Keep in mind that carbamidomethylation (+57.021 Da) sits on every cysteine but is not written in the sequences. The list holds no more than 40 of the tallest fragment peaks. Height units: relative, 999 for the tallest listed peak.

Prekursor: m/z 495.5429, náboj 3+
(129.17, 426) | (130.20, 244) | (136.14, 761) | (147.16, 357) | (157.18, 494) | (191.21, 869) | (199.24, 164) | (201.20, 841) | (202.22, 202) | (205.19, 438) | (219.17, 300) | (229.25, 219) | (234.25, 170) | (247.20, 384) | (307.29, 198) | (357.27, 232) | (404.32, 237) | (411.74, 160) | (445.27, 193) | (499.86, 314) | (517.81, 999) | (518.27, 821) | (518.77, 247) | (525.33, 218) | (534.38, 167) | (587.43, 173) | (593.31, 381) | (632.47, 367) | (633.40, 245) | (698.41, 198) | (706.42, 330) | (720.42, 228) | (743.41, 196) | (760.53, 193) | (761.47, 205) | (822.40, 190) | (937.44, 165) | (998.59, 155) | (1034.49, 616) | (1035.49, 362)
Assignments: y_1+ 147.16; y_2+ 307.29; y_4+ 525.33; y_6+ 822.40; y_6++ 411.74; y_7+ 937.44; y_8+ 1034.49; y_8++ 517.81; b_2+ 219.17; y_1-H2O+ 129.17; y_11-H2O++ 698.41; b_2-H2O+ 201.20; a_2+ 191.21; y_8+ M+1 1035.49
ID: AFTMPDCHAFCK
Posterior probability: 99%
Modified residues: only the fixed ones; Molecular formula: C64H93N17O18S3; Explained intensity: 43%; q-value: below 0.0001; Observed mass: 1483.607 Da

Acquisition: Sample origin: Nitrosopumilus maritimus SCM1. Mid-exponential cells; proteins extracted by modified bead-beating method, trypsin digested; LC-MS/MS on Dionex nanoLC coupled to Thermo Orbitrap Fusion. The digest was prepared with trypsin. The peptides were measured on Orbitrap Fusion. Fragment masses are of low resolution, good to about 0.5 m/z.